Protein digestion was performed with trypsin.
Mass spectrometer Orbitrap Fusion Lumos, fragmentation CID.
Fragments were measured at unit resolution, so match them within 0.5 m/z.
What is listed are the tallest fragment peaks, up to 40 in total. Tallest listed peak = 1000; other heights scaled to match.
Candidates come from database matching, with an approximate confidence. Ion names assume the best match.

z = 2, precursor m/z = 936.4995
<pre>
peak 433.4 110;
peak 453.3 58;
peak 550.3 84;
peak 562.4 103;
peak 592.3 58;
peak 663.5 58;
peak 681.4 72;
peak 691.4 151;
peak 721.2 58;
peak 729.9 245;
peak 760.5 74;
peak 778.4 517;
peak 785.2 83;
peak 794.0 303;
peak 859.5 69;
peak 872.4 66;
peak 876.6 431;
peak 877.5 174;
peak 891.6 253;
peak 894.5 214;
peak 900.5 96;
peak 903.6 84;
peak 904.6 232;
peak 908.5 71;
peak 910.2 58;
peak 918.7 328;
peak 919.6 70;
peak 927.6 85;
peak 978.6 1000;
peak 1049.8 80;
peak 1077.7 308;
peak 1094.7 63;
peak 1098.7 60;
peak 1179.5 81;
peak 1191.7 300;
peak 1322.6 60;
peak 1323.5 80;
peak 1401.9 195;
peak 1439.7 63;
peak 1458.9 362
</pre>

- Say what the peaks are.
  - 433.4: y2 +GK[+229.1629]
- 562.4: y3 +E
- 691.4: y4 +E
- 778.4: y5 +S
- 891.6: y6 +L
- 978.6: y7 +S
- 1077.7: y8 +V
- 1191.7: y9 +N
- 1401.9: y11 +PL
- 1458.9: y12 +G
- 729.9: y12 2+
- 794.0: y13 2+ +Q
- 681.4: b7
- 894.5: b9 +NV
- 1094.7: b11 +SL
- 1439.7: b14 +SEE
- 760.5: y5-H2O
- 785.2: y13-H2O 2+
- 453.3: b5-H2O
- 550.3: b6-H2O
- 663.5: b7-H2O
- 876.6: b9-H2O
- 927.6: prec-H2O 2+

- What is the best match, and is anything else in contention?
  EGVQGPLNVSLSEEGK[+229.1629] (confidence 0.99)

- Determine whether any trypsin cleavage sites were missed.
  No.

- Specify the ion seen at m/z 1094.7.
  It is b11 at m/z 1094.7: the first 11 residues (EGVQGPLNVSL), charge 1+.